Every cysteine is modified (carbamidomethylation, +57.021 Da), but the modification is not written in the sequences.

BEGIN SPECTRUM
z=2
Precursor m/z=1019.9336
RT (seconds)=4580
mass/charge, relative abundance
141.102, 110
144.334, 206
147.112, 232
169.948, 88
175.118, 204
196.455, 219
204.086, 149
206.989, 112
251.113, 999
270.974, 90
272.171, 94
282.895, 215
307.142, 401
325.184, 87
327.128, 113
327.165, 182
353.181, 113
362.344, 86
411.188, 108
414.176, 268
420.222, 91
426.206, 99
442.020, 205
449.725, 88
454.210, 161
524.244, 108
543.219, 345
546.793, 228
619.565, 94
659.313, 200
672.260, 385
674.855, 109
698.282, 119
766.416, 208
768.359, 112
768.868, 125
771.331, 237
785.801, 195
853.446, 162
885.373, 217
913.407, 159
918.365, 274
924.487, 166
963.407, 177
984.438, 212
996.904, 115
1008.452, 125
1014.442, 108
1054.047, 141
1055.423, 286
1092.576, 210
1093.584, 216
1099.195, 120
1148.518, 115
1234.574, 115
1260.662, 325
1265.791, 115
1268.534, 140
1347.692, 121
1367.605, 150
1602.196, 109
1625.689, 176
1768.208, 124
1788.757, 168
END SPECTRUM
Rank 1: [Acetyl]-AHYEEVNVHGYDEFCK
ID confidence: 0.99
PTMs: acetylation on the N-terminus
Chemical formula: C90H123N23O30S
Calculated monoisotopic mass: 2037.8527 Da
Cleavages seen: 13 of 15
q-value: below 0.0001
Source protein: Thioredoxin domain-containing protein 17 (TXNDC17, A0A671TLT8)
Protein positions: 2-17
Measured neutral mass: 2037.853 Da
Ions assigned: 251.113 is b2 | 307.142 is y2 | 672.260 is b5 | 543.219 is b4 | 1055.423 is y8 | 918.365 is y7 | 414.176 is b3 | 771.331 is b6 | 147.112 is y1 | 885.373 is b7 | 984.438 is b8 | 963.407 is y15²⁺ | 1625.689 is y13 | 1788.757 is y14 | 454.210 is y3 | 1367.605 is y11 | 1268.534 is y10 | 698.282 is y5

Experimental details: Sampled organism(s): Sparus aurata. Sample details: material: skin mucus; treatment: hypoxia. The peptides come from proteins digested with trypsin. Note that the instrument was Q Exactive.